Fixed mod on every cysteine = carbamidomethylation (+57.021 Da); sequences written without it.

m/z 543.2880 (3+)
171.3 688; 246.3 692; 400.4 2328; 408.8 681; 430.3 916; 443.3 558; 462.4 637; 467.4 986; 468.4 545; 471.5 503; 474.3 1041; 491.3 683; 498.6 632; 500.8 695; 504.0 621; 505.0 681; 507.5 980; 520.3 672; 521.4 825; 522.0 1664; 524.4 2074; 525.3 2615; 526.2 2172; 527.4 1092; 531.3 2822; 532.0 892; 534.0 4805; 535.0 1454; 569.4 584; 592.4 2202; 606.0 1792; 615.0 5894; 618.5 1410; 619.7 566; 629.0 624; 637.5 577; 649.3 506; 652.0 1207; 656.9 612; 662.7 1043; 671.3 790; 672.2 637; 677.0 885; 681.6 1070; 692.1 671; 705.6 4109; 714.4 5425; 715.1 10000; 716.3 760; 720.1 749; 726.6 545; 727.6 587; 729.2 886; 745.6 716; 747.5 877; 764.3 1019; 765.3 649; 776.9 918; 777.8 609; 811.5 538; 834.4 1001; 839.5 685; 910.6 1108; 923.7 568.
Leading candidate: GNDIPLALEITNTEK (very strong, 99%)
Mods: none; Precursor mass error: -2.6 ppm; Bond coverage: 7 of 14; From protein: E3 ubiquitin-protein ligase HUWE1 (Huwe1, Q4JG03); Position in protein: 1719-1733; Measured neutral mass: 1626.842 Da; Order not shown by the fragments: G1-N2, D3-I4, P5-A7, L8-E9, N12-T13, E14-K15
Ion assignments:
  491.3 y4
  246.3 y4²⁺
  592.4 y5
  705.6 y6
  615.0 y11²⁺
  729.2 y13²⁺
  400.4 b4
  681.6 b7
  923.7 b9
  462.4 b9²⁺
  677.0 b13²⁺
  606.0 y11-H2O²⁺
  662.7 y12-H2O²⁺
  474.3 y8²⁺ or y4-NH3

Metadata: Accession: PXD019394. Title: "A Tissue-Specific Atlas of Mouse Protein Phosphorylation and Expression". The sample was obtained from Mus musculus. Recorded for this sample: run type: fraction series; material: brain; extract: whole proteome, in-gel tryptic digest; fraction: 1. The digestion used trypsin. The mass spectrometer used was LTQ Orbitrap, with CID as the fragmentation method. Fragment m/z values are accurate only to about 0.5.